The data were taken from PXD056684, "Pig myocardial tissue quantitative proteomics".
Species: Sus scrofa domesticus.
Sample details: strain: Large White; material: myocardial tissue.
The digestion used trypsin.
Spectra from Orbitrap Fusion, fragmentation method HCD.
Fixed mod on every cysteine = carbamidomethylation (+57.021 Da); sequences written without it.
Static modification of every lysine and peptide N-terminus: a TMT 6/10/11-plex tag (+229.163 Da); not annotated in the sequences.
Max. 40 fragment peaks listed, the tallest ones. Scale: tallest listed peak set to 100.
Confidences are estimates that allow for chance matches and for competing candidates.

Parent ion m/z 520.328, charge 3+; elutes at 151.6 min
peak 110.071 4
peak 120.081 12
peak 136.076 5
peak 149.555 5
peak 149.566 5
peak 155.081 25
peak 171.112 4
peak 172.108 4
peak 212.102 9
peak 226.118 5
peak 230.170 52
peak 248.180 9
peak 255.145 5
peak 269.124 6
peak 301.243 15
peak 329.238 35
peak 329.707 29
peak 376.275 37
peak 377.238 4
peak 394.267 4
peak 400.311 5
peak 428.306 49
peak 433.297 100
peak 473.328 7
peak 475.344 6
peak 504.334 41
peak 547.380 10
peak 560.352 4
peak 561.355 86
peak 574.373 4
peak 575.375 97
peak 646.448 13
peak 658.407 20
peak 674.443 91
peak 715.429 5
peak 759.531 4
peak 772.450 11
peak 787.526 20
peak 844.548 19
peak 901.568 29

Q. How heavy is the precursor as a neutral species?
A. 1557.962 Da = 3 × (m/z − 1.00728).

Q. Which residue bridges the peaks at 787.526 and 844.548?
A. The spacing comes out at 57.022. That corresponds to glycine (G), residue mass 57.021.

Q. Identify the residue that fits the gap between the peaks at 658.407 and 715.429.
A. The match is glycine (G): gap 57.022, residue mass 57.021.

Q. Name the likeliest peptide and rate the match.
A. VVFVLGGPGAGK
Assignment confidence: 99%

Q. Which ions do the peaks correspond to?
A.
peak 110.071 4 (unknown)
peak 120.081 12 (imm F)
peak 136.076 5 (unknown)
peak 149.555 5 (unknown)
peak 149.566 5 (unknown)
peak 155.081 25 (int. GP)
peak 171.112 4 (int. LG)
peak 172.108 4 (unknown)
peak 212.102 9 (int. GGP)
peak 226.118 5 (int. PGA)
peak 230.170 52 (tag ion)
peak 248.180 9 (unknown)
peak 255.145 5 (unknown)
peak 269.124 6 (int. GGPG)
peak 301.243 15 (a1)
peak 329.238 35 (b1)
peak 329.707 29 (y5++)
peak 376.275 37 (y1)
peak 377.238 4 (unknown)
peak 394.267 4 (unknown)
peak 400.311 5 (a2)
peak 428.306 49 (b2)
peak 433.297 100 (y2)
peak 473.328 7 (unknown)
peak 475.344 6 (unknown)
peak 504.334 41 (y3)
peak 547.380 10 (a3)
peak 560.352 4 (unknown)
peak 561.355 86 (y4)
peak 574.373 4 (unknown)
peak 575.375 97 (b3)
peak 646.448 13 (a4)
peak 658.407 20 (y5)
peak 674.443 91 (b4)
peak 715.429 5 (y6)
peak 759.531 4 (a5)
peak 772.450 11 (y7)
peak 787.526 20 (b5)
peak 844.548 19 (b6)
peak 901.568 29 (b7)

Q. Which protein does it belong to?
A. UMP-CMP kinase (CMPK1, Q29561), residues 5 to 16 (shared; other genes: 3).

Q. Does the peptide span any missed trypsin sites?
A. Count: 0.

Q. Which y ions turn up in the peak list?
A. y1, y2, y3, y4, y5, y6 and y7.

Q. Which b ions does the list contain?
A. b1, b2, b3, b4, b5, b6 and b7.